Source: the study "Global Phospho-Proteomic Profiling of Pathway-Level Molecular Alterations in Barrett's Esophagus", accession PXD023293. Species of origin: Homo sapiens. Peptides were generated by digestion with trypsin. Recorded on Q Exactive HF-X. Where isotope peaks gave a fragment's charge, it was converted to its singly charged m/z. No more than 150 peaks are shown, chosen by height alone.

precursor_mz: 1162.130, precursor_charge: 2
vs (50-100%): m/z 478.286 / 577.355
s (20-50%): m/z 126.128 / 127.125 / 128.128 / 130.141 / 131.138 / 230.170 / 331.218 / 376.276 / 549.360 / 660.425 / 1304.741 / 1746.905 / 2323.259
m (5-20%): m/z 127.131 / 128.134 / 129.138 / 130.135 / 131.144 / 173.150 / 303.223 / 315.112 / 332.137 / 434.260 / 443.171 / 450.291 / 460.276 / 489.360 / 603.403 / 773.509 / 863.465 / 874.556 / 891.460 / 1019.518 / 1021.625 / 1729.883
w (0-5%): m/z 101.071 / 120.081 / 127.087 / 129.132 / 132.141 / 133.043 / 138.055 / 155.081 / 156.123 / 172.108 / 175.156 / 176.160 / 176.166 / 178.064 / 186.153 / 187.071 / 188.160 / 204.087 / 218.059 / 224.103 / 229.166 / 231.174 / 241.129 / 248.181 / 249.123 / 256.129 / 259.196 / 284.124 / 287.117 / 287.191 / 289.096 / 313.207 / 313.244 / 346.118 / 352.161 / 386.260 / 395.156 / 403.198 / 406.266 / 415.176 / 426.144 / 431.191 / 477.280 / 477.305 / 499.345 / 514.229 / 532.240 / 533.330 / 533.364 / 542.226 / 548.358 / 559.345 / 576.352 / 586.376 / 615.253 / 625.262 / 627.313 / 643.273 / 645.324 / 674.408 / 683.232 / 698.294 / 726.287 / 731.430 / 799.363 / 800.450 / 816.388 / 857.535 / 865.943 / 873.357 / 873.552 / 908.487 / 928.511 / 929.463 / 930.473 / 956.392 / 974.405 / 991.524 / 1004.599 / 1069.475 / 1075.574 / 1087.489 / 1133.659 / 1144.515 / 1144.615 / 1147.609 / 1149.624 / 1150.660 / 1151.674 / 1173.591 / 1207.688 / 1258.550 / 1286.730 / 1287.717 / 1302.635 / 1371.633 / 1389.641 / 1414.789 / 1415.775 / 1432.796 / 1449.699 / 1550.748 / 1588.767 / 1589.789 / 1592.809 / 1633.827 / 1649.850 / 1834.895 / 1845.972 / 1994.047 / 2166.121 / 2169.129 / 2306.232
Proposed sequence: [+229.1629]-TFVPGC[+57.0215]QPGEFTLGNIK[+229.1629] [0.99]
Matched intensity: 88%; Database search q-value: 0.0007; Protein match: Neutrophil gelatinase-associated lipocalin (LCN2, P80188); Precursor neutral mass: 2322.245 Da; Order taken from the database: none
Labelled peaks: 376.28 -> y1+, 489.36 -> y2+, 603.40 -> y3+, 660.43 -> y4+, 773.51 -> y5+, 874.56 -> y6+, 1021.63 -> y7+, 1150.66 -> y8+, 1207.69 -> y9+, 1304.74 -> y10+, 1432.80 -> y11+, 1649.85 -> y13+, 1746.91 -> y14+, 1845.97 -> y15+, 331.22 -> b1+, 478.29 -> b2+, 577.36 -> b3+, 674.41 -> b4+, 731.43 -> b5+, 891.46 -> b6+, 1019.52 -> b7+, 1173.59 -> b9+, 1302.64 -> b10+, 1449.70 -> b11+, 1550.75 -> b12+, 1834.90 -> b15+, 586.38 -> y3-NH3+, 857.54 -> y6-NH3+, 1004.60 -> y7-NH3+, 1286.73 -> y10-H2O+, 1287.72 -> y10-NH3+, 1414.79 -> y11-H2O+, 1415.78 -> y11-NH3+, 1729.88 -> y14-NH3+, 460.28 -> b2-H2O+, 559.35 -> b3-H2O+, 303.22 -> a1+, 450.29 -> a2+, 549.36 -> a3+, 863.47 -> a6+, 991.52 -> a7+, 2323.26 -> parent+, 127.09 -> PG-CO internal, 155.08 -> PG internal, 187.07 -> GE internal, 218.06 -> GC[+57.0215] internal, 249.12 -> FT internal, 284.12 -> PGE internal, 289.10 -> C[+57.0215]Q internal, 315.11 -> PGC[+57.0215] internal, 346.12 -> GC[+57.0215]Q internal, 431.19 -> PGEF internal, 443.17 -> PGC[+57.0215]Q internal, 532.24 -> PGEFT internal, 645.32 -> PGEFTL internal, 101.07 -> immonium Q, 120.08 -> immonium F, 133.04 -> immonium C(cam), 230.17 -> cleaved tag, 126.13 -> tag reporter, 127.13 -> tag reporter, 127.13 -> tag reporter, 128.13 -> tag reporter, 128.13 -> tag reporter, 129.13 -> tag reporter, 129.14 -> tag reporter, 130.14 -> tag reporter, 130.14 -> tag reporter, 131.14 -> tag reporter, 131.14 -> tag reporter, 132.14 -> tag reporter isotope, 231.17 -> cleaved tag isotope